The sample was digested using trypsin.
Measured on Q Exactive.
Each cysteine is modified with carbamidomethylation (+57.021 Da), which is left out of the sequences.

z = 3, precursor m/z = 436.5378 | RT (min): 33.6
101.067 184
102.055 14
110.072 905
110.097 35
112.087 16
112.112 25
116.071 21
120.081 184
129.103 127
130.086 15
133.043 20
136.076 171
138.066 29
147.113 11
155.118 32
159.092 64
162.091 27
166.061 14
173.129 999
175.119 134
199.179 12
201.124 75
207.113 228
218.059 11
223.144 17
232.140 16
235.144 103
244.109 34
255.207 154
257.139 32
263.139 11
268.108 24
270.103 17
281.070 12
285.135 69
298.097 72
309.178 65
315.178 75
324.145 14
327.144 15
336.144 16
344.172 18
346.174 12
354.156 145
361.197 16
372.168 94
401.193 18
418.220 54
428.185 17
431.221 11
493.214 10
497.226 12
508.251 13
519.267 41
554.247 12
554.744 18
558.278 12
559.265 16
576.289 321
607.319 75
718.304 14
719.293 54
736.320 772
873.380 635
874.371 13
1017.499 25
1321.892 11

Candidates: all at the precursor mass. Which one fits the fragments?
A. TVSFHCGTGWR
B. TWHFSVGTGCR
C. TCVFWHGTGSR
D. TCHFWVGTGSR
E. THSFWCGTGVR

Option: A; peptide: TVSFHCGTGWR. The b and y ion matches total 9 for A, 2 for B, 1 for C, 1 for D and 1 for E.

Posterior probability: 0.99
Peaks accounted for:
173.129  a2
110.072  imm(H)
736.320  y6
873.380  y7
576.289  y5
120.081  imm(F)
354.156  SFH-H2O internal
175.119  y1
372.168  SFH internal
201.124  b2
298.097  HC internal
285.135  FH internal
159.092  imm(W)
418.220  y3
719.293  y6-NH3
519.267  y4
244.109  GW internal
257.139  FH-CO internal
133.043  imm(C(cam))
401.193  y3-NH3
344.172  y2-NH3
270.103  HC-CO internal
428.185  y7-H2O++
112.087  imm(R-NH3)
361.197  y2
559.265  y5-NH3
718.304  y6-H2O
558.278  y5-H2O
554.247  y9++
218.059  CG internal